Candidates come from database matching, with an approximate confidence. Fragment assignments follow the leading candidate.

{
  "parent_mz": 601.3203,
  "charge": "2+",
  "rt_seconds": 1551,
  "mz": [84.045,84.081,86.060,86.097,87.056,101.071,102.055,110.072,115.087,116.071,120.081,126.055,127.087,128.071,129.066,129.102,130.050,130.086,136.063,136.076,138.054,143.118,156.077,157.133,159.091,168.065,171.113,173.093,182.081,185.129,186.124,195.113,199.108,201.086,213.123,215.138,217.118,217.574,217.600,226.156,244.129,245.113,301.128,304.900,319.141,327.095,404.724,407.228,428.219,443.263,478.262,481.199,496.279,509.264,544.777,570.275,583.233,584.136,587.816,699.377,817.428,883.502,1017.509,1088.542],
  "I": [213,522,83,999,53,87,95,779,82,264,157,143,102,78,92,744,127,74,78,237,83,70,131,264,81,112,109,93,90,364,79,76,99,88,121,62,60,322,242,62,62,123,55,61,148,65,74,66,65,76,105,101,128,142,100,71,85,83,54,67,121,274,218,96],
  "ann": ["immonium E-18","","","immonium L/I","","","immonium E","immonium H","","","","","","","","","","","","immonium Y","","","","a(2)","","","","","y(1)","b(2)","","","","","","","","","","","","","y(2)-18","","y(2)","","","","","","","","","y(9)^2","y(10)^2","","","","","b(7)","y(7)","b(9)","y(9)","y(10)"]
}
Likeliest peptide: IAAEASRLAHY - high, 99%
Modifications: none | Molecular formula: C53H84N16O16 | Precursor error: +0.8 ppm | Intensity explained: 42% | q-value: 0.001 | Protein match: Histone H2B (HERILL_LOCUS13999, A0A7R8V2E0) | Precursor neutral mass: 1200.626 Da

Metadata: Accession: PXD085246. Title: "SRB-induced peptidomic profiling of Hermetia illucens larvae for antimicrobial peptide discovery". The sample was prepared from Hermetia illucens. The workflow contained no protease digestion step. MS instrument: Q Exactive HF-X | fragmentation: HCD.